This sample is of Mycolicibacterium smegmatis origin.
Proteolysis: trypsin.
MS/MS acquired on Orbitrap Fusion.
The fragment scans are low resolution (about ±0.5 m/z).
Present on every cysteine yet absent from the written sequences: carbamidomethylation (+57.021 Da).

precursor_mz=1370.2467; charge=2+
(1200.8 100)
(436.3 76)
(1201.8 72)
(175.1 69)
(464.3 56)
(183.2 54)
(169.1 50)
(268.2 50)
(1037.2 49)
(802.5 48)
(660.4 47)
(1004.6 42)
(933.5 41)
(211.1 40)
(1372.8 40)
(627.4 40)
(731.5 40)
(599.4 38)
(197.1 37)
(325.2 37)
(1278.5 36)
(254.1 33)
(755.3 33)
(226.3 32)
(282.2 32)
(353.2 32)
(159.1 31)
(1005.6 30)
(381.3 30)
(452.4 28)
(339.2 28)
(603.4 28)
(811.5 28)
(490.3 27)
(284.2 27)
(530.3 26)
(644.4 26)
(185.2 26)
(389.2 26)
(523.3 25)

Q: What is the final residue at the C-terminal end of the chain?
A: Arginine, written R.

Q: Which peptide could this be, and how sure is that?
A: LAPLGPVYQAGTLSGNPVAMAAGLTTLR 99%

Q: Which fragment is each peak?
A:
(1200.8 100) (y12)
(436.3 76) (n/a)
(1201.8 72) (y12 13C)
(175.1 69) (y1)
(464.3 56) (n/a)
(183.2 54) (n/a)
(169.1 50) (n/a)
(268.2 50) (n/a)
(1037.2 49) (n/a)
(802.5 48) (y8)
(660.4 47) (y6)
(1004.6 42) (y10)
(933.5 41) (y9)
(211.1 40) (n/a)
(1372.8 40) (n/a)
(627.4 40) (n/a)
(731.5 40) (y7)
(599.4 38) (n/a)
(197.1 37) (n/a)
(325.2 37) (n/a)
(1278.5 36) (y26++)
(254.1 33) (a3)
(755.3 33) (n/a)
(226.3 32) (n/a)
(282.2 32) (b3)
(353.2 32) (n/a)
(159.1 31) (n/a)
(1005.6 30) (y10 13C)
(381.3 30) (n/a)
(452.4 28) (b5)
(339.2 28) (n/a)
(603.4 28) (y5)
(811.5 28) (b8)
(490.3 27) (y4)
(284.2 27) (n/a)
(530.3 26) (n/a)
(644.4 26) (n/a)
(185.2 26) (b2)
(389.2 26) (y3)
(523.3 25) (n/a)

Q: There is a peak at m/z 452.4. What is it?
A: You are looking at b5 at m/z 452.4, which corresponds to the first 5 residues (LAPLG), charge 1+.